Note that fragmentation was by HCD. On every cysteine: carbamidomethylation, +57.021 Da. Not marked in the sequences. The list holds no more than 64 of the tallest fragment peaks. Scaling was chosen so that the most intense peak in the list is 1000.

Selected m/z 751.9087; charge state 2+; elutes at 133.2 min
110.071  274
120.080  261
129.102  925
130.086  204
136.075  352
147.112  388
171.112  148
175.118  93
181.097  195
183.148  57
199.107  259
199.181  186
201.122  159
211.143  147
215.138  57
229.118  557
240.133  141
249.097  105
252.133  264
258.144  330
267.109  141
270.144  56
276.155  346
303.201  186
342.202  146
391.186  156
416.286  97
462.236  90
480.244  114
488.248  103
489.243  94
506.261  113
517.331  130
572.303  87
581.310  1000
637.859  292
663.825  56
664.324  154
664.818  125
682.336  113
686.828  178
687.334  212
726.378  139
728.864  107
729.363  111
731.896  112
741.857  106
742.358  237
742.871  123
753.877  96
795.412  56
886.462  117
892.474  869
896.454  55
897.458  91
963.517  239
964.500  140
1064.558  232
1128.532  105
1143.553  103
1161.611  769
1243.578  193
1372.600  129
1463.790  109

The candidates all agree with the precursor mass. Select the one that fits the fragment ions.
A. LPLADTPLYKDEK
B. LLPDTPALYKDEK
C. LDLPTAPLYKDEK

C fits best. b and y ions matched: 7 for A, 7 for B and 10 for C.

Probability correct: 0.99
Peak labels: y1-H2O 129.10, y1-NH3 130.09, imm. Y 136.08, y1 147.11, PT-CO internal 171.11, PT-H2O internal 181.10, LP-CO internal 183.15, PT internal 199.11, a2 201.12, LP internal 211.14, b2 229.12, PTA-H2O internal 252.13, y2-H2O 258.14, PTA internal 270.14, y2 276.16, b3 342.20, y10-H2O(2+) 572.30, y10(2+) 581.31, y5-H2O 664.32, y5 682.34, y7 892.47, y8 963.52, y9 1064.56, y10 1161.61